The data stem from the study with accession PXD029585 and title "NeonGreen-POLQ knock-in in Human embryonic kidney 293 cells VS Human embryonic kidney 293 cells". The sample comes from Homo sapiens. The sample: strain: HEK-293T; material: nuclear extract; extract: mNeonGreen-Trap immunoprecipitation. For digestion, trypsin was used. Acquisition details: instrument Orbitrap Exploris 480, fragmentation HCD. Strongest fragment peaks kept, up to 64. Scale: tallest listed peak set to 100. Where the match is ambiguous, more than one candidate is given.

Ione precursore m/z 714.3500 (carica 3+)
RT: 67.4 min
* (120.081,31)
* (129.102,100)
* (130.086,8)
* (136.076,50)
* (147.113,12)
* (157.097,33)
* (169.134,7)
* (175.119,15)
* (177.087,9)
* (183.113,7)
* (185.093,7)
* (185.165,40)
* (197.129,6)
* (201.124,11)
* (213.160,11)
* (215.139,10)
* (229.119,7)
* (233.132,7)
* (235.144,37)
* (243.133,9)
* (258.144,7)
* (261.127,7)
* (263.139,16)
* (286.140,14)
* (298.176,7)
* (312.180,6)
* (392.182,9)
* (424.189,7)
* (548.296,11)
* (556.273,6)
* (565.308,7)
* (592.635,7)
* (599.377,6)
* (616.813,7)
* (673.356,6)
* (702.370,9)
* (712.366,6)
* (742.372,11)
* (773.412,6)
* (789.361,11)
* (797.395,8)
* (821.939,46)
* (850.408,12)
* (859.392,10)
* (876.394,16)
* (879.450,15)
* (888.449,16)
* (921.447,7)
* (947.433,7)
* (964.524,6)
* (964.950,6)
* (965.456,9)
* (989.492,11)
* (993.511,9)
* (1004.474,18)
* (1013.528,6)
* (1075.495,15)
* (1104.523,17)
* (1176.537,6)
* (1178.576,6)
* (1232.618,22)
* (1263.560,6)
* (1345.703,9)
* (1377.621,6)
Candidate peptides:
1. VIEYTDLEKEAPWEYQK | 90%
Calculated mass: 2140.0365 Da; Precursor error: -3.9 ppm; Share of listed intensity explained: 31%; Bonds covered: 5 of 16; From protein: ATP-binding cassette sub-family C member 4 (ABCC4, O15439); Species: Homo sapiens; Residues whose order the peaks leave open: V1-I2, E3-E8, K9-E10, P12-Q16
Peak annotations: y(1) (147.113), y(6) (850.408), y(7) (921.447), y(9) (1178.576), y(15) 2+ (964.950), b(2) (213.160), y(1)-H2O (129.102), y(1)-NH3 (130.086), y(2)-NH3 (258.144), a(2) (185.165), imm Y (136.076), y(15) 2+ iso1 (965.456)
Probable co-eluting peptide: GVEVDPSLIKDTWHQVYR, 3+, precursor 714.71. Ions: b(2) (157.097), y(1) (175.119), b(3) (286.140), y(4) (565.308), y(5) (702.370), y(6) (888.449), y(7) (989.492), y(8) (1104.523), y(9) (1232.618), y(10) (1345.703)